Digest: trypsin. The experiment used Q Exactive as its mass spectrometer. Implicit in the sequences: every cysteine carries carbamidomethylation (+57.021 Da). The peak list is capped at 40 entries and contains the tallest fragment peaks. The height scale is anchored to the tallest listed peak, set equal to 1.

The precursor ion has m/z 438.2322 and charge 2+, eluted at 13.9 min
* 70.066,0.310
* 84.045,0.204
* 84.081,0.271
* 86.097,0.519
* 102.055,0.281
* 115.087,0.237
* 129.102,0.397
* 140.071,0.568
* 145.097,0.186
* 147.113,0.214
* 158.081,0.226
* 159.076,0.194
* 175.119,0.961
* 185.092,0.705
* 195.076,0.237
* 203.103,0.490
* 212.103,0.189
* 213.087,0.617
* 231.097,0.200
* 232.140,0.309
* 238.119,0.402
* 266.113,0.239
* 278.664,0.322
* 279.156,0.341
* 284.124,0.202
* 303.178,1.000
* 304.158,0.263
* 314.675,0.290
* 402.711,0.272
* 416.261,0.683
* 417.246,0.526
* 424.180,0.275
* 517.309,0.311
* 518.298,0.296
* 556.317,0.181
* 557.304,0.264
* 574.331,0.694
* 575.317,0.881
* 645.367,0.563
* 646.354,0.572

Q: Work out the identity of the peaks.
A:
| m/z | ion |
|---|---|
| 84.045 | immonium E-H2O |
| 86.097 | immonium L/I |
| 102.055 | a1 |
| 159.076 | int. GT |
| 175.119 | y1 |
| 203.103 | a2 |
| 213.087 | b2-H2O |
| 231.097 | b2 |
| 232.140 | y2 |
| 278.664 | y6-H2O++ |
| 279.156 | y6-NH3++ |
| 284.124 | b3-H2O |
| 303.178 | y3 |
| 314.675 | y7-NH3++ |
| 416.261 | y4 |
| 517.309 | y5 |
| 556.317 | y6-H2O |
| 557.304 | y6-NH3 |
| 574.331 | y6 |
| 645.367 | y7 |

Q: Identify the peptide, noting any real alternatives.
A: ETAGTIAGR
Posterior probability: 0.99